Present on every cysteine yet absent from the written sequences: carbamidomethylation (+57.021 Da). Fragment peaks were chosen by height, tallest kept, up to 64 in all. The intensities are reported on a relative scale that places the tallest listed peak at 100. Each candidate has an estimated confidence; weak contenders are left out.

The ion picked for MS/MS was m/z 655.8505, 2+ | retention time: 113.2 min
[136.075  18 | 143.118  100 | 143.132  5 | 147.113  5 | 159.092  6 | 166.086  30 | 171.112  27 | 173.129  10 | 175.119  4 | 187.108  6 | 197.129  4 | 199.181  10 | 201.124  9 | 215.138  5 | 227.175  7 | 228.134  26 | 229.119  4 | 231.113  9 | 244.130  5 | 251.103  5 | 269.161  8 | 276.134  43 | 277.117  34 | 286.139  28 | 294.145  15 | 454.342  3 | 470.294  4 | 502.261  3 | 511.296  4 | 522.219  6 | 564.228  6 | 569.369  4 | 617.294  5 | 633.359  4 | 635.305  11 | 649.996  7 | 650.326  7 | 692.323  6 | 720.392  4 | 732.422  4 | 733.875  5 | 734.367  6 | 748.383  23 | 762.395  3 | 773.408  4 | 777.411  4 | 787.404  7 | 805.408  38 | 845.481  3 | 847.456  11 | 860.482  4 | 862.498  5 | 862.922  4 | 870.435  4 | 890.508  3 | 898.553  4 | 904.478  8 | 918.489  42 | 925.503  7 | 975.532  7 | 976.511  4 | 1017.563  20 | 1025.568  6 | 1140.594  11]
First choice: GIDYDKLIVQF, probability 0.99
Elemental formula: C62H95N13O18
Monoisotopic mass: 1309.6918 Da
Precursor error: -4.1 ppm
Matched intensity: 70%
Bond coverage: 9 of 10
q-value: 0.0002
Protein: Tryptophan--tRNA ligase, cytoplasmic (Wars1, A0A8C2MNR7)
Position in protein: 101-111
Taxon: Cricetulus griseus
Measured neutral mass: 1309.686 Da
Peptide ends: one end was not made by the enzyme
Residues whose order the peaks leave open: G1-I2
Marked peaks: 136.075 -> immonium Y, 143.118 -> a2, 166.086 -> y1, 171.112 -> b2, 199.181 -> int LI-CO, 201.124 -> int ID-CO, 227.175 -> int LI, 228.134 -> int VQ, 229.119 -> int ID, 244.130 -> int DK, 276.134 -> y2-H2O, 277.117 -> y2-NH3, 286.139 -> b3, 294.145 -> y2, 470.294 -> int DKLI, 522.219 -> int DYDK, 564.228 -> b5, 692.323 -> b6, 777.411 -> a7, 787.404 -> b7-H2O, 805.408 -> b7, 845.481 -> y7-NH3, 862.498 -> y7, 918.489 -> b8, 1017.563 -> b9, 1025.568 -> y8, 1140.594 -> y9

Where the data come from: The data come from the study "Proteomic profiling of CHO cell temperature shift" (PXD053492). Sampled organism(s): Cricetulus griseus. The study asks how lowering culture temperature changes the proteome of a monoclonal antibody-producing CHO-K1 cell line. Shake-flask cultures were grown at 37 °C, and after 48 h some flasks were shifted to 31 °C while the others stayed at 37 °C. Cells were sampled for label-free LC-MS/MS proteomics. Sample conditions: strain: CHO-K1 (monoclonal antibody producing); material: cells; medium: SFM-II; treatment: 37 °C (no shift). Proteins were proteolysed with trypsin. Data were collected with HCD fragmentation on Orbitrap Eclipse.